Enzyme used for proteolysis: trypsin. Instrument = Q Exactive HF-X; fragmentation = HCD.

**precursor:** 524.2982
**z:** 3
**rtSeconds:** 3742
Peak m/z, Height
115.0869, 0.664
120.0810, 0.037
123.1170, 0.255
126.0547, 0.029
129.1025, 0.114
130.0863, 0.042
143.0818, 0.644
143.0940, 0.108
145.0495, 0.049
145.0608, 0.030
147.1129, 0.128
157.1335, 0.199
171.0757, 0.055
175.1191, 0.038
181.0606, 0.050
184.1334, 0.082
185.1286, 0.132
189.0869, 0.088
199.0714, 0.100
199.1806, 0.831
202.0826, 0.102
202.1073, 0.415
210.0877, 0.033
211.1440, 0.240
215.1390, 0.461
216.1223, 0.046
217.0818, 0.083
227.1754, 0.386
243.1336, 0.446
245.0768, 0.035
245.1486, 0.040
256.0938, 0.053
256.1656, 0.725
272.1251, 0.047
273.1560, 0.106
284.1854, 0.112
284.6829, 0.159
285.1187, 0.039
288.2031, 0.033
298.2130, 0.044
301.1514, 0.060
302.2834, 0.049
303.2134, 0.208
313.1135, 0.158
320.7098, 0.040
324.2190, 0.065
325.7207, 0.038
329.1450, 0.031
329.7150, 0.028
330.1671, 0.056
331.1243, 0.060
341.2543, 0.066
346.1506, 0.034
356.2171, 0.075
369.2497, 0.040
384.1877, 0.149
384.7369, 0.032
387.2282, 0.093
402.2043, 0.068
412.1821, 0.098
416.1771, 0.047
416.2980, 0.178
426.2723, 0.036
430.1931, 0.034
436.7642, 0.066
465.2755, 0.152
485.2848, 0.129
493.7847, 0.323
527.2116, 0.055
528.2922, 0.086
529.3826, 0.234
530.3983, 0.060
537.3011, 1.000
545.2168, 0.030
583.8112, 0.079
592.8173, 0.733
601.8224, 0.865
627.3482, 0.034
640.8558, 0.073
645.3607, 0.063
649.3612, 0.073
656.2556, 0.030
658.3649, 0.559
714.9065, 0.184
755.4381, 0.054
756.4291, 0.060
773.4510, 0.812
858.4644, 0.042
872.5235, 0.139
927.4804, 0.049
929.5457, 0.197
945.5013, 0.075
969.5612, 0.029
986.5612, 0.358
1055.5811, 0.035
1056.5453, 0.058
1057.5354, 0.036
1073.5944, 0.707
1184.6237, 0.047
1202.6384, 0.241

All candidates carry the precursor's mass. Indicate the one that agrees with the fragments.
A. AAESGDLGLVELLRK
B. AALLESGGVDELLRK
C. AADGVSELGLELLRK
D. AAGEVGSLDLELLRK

AALLESGGVDELLRK, labeled B. Looking at matched b and y ions, we get 9 for A, 22 for B, 7 for C and 8 for D.

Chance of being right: 0.99
Peaks accounted for: 115.0869 is a2+; 129.1025 is y1-H2O+; 130.0863 is y1-NH3+; 143.0818 is b2+; 145.0608 is SG internal; 147.1129 is y1+; 157.1335 is AL-CO internal; 185.1286 is AL internal; 189.0869 is ES-CO internal; 199.0714 is ES-H2O internal; 199.1806 is LL-CO internal; 202.0826 is SGG internal; 215.1390 is LE-CO internal; 217.0818 is ES internal; 227.1754 is LL internal; 243.1336 is LE internal; 245.0768 is DE internal; 256.1656 is b3+; 272.1251 is GVD internal; 298.2130 is ALL internal; 301.1514 is SGGV internal; 303.2134 is y2+; 320.7098 is y5-H2O++; 329.1450 is GGVD internal; 329.7150 is y5++; 330.1671 is LES internal; 331.1243 is ESGG internal; 341.2543 is a4+; 356.2171 is LLE internal; 369.2497 is b4+; 387.2282 is y6++; 416.2980 is y3+; 436.7642 is y7++; 465.2755 is y8++; 493.7847 is y9++; 528.2922 is y10-H2O++; 529.3826 is y4+; 537.3011 is y10++; 592.8173 is y11-H2O++; 601.8224 is y11++; 649.3612 is y12-H2O++; 658.3649 is y12++; 714.9065 is y13++; 755.4381 is y6-H2O+; 756.4291 is y6-NH3+; 773.4510 is y6+; 872.5235 is y7+; 929.5457 is y8+; 986.5612 is y9+; 1055.5811 is y10-H2O+; 1073.5944 is y10+; 1184.6237 is y11-H2O+; 1202.6384 is y11+